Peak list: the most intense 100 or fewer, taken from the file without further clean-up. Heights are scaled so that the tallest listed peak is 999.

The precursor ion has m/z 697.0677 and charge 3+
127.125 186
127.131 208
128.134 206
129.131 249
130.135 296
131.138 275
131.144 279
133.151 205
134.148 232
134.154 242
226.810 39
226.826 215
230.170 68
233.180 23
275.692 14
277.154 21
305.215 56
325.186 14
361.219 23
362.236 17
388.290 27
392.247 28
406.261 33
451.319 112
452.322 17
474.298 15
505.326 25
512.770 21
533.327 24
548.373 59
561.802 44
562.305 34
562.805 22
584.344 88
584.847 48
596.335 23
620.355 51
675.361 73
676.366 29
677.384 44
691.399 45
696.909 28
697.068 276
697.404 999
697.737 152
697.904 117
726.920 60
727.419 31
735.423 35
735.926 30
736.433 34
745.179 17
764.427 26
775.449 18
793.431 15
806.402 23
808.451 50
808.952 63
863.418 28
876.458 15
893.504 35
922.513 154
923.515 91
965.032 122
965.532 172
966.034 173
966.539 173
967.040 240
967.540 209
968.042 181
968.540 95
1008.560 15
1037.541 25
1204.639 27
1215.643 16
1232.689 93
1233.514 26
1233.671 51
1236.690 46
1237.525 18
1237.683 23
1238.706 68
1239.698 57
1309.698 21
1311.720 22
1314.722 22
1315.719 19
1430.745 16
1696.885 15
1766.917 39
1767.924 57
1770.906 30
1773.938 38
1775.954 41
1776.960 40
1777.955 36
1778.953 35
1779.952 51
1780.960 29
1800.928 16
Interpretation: [TMTpro]-TVDK[TMTpro]DWVYIVSR
How sure: 99%
Other contenders: none found
Monoisotopic mass: 2088.1865 Da | Explained intensity: 44% | Bonds covered: 9 of 11 | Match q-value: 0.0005 | Protein match: Carbamoyl phosphate synthase small chain (carA, Q6MPJ7) | Residues: 147-158
Annotated peaks: y3 at 361.219, y4 at 474.298, y7 at 922.513, y8 at 1037.541, y9^2 at 735.423, b1 at 406.261, b2 at 505.326, b3 at 620.355, b5^2 at 584.344, b6^2 at 677.384, b7^2 at 726.920, b8^2 at 808.451, precursor-NH3^3 at 691.399, precursor^3 at 697.068, int(WVYI) at 562.305, cleaved tag at 305.215, reporter ion at 127.125, reporter ion at 127.131, reporter ion at 128.134, reporter ion at 129.131, reporter ion at 130.135, reporter ion at 131.138, reporter ion at 131.144, reporter ion at 133.151, reporter ion at 134.148, reporter ion at 134.154, b5^2 M+1 at 584.847, b7^2 M+1 at 727.419, y9^2 M+1 at 735.926, y9^2 M+2 at 736.433, b8^2 M+1 at 808.952, y7 M+1 at 923.515

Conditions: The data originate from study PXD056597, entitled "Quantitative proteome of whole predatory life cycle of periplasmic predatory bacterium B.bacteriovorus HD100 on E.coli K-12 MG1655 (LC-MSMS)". Source species: Bdellovibrio bacteriovorus HD100. Proteins were subjected to digestion with trypsin. Measured on Orbitrap Fusion Lumos.